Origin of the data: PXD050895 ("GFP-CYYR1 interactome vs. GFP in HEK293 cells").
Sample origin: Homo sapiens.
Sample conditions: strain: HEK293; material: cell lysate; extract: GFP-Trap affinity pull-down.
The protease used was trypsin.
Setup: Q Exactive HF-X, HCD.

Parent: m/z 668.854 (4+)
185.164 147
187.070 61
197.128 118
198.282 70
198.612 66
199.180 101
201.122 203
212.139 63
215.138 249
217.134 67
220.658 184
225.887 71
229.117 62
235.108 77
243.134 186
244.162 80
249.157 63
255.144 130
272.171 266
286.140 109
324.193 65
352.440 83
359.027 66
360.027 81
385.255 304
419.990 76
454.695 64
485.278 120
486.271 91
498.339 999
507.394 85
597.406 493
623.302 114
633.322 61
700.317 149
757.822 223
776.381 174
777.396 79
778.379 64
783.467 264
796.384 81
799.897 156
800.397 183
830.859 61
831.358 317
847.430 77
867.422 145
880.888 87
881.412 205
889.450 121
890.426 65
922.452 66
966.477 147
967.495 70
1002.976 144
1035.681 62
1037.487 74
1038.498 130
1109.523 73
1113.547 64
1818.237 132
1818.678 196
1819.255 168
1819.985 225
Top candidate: YTKETPFVFKLEDYQDAVIIPR
ID confidence: very high, 99%
Modifications: none
Matched intensity: 40%
Bonds covered: 11 of 21
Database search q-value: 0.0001
Species: Homo sapiens
Observed mass: 2671.387 Da
Fragment matches: 255.14 (y2-NH3); 272.17 (y2); 286.14 (internal-DAV); 385.26 (y3); 498.34 (y4); 597.41 (y5); 623.30 (b5); 783.47 (y7); 799.90 (b13++); 800.40 (b13++ isotope); 867.42 (b7); 966.48 (b8); 1002.98 (b16++); 1038.50 (b17++); 1113.55 (b9)